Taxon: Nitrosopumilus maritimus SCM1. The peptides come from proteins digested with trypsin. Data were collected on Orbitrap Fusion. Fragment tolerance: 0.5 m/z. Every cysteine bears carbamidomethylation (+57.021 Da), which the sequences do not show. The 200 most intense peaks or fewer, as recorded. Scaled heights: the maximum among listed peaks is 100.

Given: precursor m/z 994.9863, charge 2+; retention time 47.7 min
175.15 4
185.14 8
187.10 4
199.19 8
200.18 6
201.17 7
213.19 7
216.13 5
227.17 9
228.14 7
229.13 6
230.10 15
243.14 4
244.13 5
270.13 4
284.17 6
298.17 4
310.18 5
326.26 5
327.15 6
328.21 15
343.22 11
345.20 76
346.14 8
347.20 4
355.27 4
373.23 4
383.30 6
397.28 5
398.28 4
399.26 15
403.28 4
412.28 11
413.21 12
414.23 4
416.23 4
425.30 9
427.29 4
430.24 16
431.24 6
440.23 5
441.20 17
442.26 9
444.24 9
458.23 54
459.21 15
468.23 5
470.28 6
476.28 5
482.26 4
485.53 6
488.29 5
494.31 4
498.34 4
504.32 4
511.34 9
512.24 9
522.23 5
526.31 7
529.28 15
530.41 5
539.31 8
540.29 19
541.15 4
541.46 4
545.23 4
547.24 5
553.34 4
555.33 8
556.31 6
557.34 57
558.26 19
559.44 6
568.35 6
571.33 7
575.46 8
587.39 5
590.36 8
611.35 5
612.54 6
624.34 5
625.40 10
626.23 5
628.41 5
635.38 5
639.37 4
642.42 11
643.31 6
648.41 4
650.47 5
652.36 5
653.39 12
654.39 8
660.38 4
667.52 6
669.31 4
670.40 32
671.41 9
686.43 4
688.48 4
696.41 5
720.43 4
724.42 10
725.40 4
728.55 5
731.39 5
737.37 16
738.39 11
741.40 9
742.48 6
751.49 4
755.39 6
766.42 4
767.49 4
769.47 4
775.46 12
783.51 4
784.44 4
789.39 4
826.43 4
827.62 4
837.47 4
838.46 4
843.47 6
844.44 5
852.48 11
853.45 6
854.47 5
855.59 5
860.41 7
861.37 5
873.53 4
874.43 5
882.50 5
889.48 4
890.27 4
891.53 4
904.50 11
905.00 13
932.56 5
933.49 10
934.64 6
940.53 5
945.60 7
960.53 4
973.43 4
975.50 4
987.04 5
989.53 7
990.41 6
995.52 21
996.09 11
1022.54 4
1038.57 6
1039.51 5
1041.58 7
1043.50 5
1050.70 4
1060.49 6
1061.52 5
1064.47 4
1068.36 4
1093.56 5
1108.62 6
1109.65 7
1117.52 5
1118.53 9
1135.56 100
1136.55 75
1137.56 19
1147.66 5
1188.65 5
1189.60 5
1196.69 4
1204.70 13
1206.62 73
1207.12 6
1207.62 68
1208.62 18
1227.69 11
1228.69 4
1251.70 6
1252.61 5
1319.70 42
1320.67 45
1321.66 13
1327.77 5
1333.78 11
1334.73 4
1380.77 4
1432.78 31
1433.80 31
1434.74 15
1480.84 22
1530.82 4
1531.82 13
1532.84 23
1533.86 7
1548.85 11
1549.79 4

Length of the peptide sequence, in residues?
17 residues long.

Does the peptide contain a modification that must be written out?
No modification to report.

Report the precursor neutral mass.
1987.958 Da. Working: subtract the proton mass 1.00728 from the m/z, then multiply by 2.

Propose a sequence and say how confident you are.
DNDIVIIAPWDFNEAEK
Probability correct: 99%

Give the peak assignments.
mz,ion
1135.56,y9
345.20,b3
1136.55,y9 isotope
1206.62,y10
557.34,b5
458.23,b4
1319.70,y11
670.40,b6
1432.78,y12
1433.80,y12 isotope
558.26,b5 isotope
540.29,b5-NH3
441.20,b4-NH3
430.24,a4
737.37,y6
328.21,b3-NH3
230.10,b2
529.28,a5
459.21,b4 isotope
1531.82,y13
653.39,b6-NH3
852.48,y7
642.42,a6
933.49,b9-H2O
671.41,b6 isotope
1118.53,y9-NH3
539.31,b5-H2O
590.36,y5
213.19,b2-NH3
1038.57,y8
853.45,y7 isotope
327.15,b3-H2O
934.64,b9-H2O isotope
476.28,y4
1117.52,y9-H2O
1189.60,y10-NH3
652.36,b6-H2O
440.23,b4-H2O
837.47,b8-NH3
783.51,b7
541.15,b5-NH3 isotope